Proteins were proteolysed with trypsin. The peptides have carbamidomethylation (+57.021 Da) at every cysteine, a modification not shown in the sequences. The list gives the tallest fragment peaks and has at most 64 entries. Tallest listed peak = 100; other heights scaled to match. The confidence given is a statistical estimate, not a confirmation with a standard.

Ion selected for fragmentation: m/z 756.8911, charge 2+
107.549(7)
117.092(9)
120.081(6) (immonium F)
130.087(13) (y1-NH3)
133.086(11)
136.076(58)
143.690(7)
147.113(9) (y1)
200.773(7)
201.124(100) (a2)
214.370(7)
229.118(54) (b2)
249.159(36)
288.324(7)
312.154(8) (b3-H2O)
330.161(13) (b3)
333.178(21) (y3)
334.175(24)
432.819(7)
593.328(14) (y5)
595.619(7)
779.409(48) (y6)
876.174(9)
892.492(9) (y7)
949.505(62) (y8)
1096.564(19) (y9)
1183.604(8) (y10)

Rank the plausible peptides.
DLTSFGLWFLGEK, 99%

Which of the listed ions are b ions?
b2 and b3.

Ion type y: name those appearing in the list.
y1, y3, y5, y6, y7, y8, y9 and y10.